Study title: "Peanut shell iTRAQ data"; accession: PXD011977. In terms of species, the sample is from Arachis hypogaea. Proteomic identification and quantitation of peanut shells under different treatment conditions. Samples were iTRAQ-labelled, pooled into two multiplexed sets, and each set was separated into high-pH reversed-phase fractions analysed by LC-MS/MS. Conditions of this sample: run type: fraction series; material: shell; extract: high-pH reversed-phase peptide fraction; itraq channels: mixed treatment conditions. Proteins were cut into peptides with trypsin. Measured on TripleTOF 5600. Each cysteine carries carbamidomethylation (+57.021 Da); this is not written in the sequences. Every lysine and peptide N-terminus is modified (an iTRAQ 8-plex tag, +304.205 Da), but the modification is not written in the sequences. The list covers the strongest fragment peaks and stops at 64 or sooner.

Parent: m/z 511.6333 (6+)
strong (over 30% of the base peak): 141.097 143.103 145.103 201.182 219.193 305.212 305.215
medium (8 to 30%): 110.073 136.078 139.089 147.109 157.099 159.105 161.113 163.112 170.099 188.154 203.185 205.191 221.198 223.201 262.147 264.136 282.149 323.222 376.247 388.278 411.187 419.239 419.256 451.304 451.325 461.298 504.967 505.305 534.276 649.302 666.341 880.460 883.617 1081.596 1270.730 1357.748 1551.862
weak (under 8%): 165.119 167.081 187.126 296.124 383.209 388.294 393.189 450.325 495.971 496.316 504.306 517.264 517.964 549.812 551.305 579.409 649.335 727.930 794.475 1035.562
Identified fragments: 451.325 [y1 +K], 883.617 [y2 +K], 1270.730 [y5 +EEE], 1357.748 [y6 +S], 727.930 [y7^2+ +P], 1551.862 [y8 +P], 517.964 [y8^3+], 419.256 [b1 +N], 534.276 [b2 +D], 649.302 [b3 +D], 1081.596 [b4 +K], 505.305 [b5^3+ +K], 517.264 [b2-NH3], 305.212 [intact tag]
Sequence: NDDKKPPSEEEKK
Conf.: 0.99
Molecular formula: C99[13C]35H226N33[15N]5O41; Calculated mass: 3063.7794 Da; Precursor error: -7.6 ppm; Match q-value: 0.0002; Source protein: 26S proteasome non-ATPase regulatory subunit 4 homolog (Ahy_A01g003961, A0A445EUE2); Order taken from the database: none